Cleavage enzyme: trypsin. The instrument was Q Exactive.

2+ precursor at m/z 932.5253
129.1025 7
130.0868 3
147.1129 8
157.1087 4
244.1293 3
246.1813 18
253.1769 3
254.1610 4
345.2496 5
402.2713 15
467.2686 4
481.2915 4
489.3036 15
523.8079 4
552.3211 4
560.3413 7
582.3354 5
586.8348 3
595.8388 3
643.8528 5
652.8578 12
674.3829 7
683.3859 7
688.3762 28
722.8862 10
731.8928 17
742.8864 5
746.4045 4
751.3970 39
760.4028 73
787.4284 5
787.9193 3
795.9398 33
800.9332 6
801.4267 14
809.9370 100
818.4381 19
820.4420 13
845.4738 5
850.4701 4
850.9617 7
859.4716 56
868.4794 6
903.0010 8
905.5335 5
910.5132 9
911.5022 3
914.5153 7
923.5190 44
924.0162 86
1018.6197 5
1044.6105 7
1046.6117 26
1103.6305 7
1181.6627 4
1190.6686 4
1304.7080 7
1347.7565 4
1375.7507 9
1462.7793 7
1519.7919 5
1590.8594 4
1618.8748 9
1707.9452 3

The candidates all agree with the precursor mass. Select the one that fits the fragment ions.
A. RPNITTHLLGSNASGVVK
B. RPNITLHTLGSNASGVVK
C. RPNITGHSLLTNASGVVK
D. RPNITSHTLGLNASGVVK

RPNITTHLLGSNASGVVK, option A.

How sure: near certain, 99%
Fragment assignments: {"b16++": 809.9370, "parent-NH3++": 924.0162, "b15++": 760.4028, "b17++": 859.4716, "parent-H2O++": 923.5190, "b15-H2O++": 751.3970, "b13++": 688.3762, "b9": 1046.6117, "y9": 818.4381, "y2": 246.1813, "b14++": 731.8928, "y4": 402.2713, "y5": 489.3036, "b7": 820.4420, "b12++": 652.8578, "b14-H2O++": 722.8862, "b13": 1375.7507, "b16": 1618.8748, "y1": 147.1129, "y6": 560.3413, "b6": 683.3859, "y7": 674.3829, "y1-H2O": 129.1025, "y11": 1044.6105, "b12": 1304.7080, "b17-NH3++": 850.9617, "b10": 1103.6305, "b14": 1462.7793, "b16-H2O++": 800.9332, "y3": 345.2496, "b12-H2O++": 643.8528, "b5": 582.3354, "y17-H2O++": 845.4738, "b15": 1519.7919, "a9": 1018.6197, "y12": 1181.6627, "b10++": 552.3211, "a13": 1347.7565, "b9++": 523.8079, "a16": 1590.8594, "b17-H2O++": 850.4701, "b11": 1190.6686, "b2": 254.1610, "b4": 481.2915, "y17": 1707.9452, "internal SGV": 244.1293, "b11-H2O++": 586.8348, "b11++": 595.8388, "y1-NH3": 130.0868}